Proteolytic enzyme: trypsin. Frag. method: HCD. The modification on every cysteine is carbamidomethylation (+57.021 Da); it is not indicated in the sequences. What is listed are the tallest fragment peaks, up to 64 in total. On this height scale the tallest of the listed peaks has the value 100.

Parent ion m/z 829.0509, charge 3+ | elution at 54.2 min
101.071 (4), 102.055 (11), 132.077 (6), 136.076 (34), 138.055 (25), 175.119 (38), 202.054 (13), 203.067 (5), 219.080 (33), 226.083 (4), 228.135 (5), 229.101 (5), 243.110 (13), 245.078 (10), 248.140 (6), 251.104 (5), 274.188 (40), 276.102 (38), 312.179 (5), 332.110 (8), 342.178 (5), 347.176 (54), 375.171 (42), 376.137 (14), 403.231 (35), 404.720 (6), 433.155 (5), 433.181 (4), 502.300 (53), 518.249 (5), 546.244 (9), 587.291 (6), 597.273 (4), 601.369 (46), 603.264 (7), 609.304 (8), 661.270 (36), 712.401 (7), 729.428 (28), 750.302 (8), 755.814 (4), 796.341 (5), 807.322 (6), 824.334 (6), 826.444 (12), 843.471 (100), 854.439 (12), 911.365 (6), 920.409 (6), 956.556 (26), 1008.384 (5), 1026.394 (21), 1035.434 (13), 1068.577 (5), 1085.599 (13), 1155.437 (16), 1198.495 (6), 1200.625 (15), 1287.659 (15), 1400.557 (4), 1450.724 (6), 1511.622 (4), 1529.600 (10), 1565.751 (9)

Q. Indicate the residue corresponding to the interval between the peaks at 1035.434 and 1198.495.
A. The interval measures 163.061 and matches tyrosine (Y), residue mass 163.063.

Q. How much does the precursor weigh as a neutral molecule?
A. In daltons, 2484.131, from (m/z − 1.00728) × 3.

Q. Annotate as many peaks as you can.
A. {"843.471": "y7", "347.176": "a4", "502.300": "y4", "601.369": "y5", "375.171": "b4", "274.188": "y2", "175.119": "y1", "276.102": "b3", "661.270": "int PMM[Oxidation]GLD", "403.231": "y3", "136.076": "imm. Y", "219.080": "b2", "729.428": "y6", "956.556": "y8", "1200.625": "y10", "1287.659": "y11", "376.137": "int PMM[Oxidation]", "1035.434": "b10", "243.110": "int NQ", "1085.599": "y9", "826.444": "y7-NH3", "102.055": "imm. E", "1529.600": "b14", "245.078": "int DE", "546.244": "int PMM[Oxidation]GL", "1565.751": "y13", "332.110": "int SDE", "750.302": "b7", "603.264": "b6", "712.401": "y6-NH3", "1450.724": "y12", "807.322": "b8", "1198.495": "b11", "920.409": "b9", "228.135": "int IN", "251.104": "int YS", "1068.577": "y9-NH3", "203.067": "int SD", "229.101": "int PM", "342.178": "int NQV", "101.071": "imm. Q", "1400.557": "b13"}

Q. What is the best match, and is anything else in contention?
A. AM[Oxidation]GVPMM[Oxidation]GLDYSDEINQVVEVR (confidence 0.90); else AM[Oxidation]GVPM[Oxidation]MGLDYSDEINQVVEVR (confidence 0.10)

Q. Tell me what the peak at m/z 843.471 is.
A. m/z 843.471 is labelled y7, which refers to the last 7 residues (NQVVEVR), charge 1+.

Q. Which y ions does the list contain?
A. y1, y2, y3, y4, y5, y6, y7, y8, y9, y10, y11, y12 and y13.

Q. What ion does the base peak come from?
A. m/z 843.471 represents y7, namely the last 7 residues (NQVVEVR), charge 1+.

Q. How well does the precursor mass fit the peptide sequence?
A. The error is -1.1 ppm relative to the theoretical m/z of 829.0518.